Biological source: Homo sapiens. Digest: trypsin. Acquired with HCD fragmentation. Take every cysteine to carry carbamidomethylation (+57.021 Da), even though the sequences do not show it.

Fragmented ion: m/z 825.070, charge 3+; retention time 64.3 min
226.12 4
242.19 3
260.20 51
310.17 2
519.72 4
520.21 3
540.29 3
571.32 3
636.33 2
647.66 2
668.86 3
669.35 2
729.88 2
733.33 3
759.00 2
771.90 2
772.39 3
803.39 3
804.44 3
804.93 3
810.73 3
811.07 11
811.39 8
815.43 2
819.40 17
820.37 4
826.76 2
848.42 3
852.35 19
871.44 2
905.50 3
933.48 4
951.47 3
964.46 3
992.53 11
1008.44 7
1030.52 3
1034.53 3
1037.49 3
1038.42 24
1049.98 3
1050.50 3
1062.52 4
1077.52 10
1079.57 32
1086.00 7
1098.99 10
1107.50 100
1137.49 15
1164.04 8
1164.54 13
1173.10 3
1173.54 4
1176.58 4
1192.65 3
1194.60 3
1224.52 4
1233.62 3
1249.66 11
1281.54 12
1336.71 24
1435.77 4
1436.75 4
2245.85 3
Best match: (+43.01)-SSCGRNFWVSGLSSTTRATDLK (confidence 99%)
Theoretical neutral mass: 2472.1816 Da; Protein match: Scaffold attachment factor B1 (SAFB, Q15424); Residues: 402-423
Marked peaks:
226.12 4 ?
242.19 3 y(2)-H2O+
260.20 51 y(2)+
310.17 2 ?
519.72 4 b(8)++
520.21 3 ?
540.29 3 y(10)++
571.32 3 ?
636.33 2 ?
647.66 2 ?
668.86 3 y(13)++
669.35 2 ?
729.88 2 ?
733.33 3 ?
759.00 2 ?
771.90 2 ?
772.39 3 ?
803.39 3 ?
804.44 3 ?
804.93 3 ?
810.73 3 ?
811.07 11 ?
811.39 8 ?
815.43 2 ?
819.40 17 precursor-NH3+++
820.37 4 ?
826.76 2 ?
848.42 3 ?
852.35 19 b(7)+
871.44 2 ?
905.50 3 y(8)+
933.48 4 y(17)-NH3++
951.47 3 ?
964.46 3 ?
992.53 11 y(9)+
1008.44 7 ?
1030.52 3 ?
1034.53 3 ?
1037.49 3 ?
1038.42 24 b(8)+
1049.98 3 b(19)++
1050.50 3 ?
1062.52 4 y(10)-NH3+
1077.52 10 ?
1079.57 32 y(10)+
1086.00 7 ?
1098.99 10 b(20)-NH3++
1107.50 100 b(20)++
1137.49 15 b(9)+
1164.04 8 b(21)++
1164.54 13 b(21)++ M+1
1173.10 3 ?
1173.54 4 ?
1176.58 4 ?
1192.65 3 y(11)+
1194.60 3 ?
1224.52 4 b(10)+
1233.62 3 ?
1249.66 11 y(12)+
1281.54 12 b(11)+
1336.71 24 y(13)+
1435.77 4 y(14)+
1436.75 4 ?
2245.85 3 ?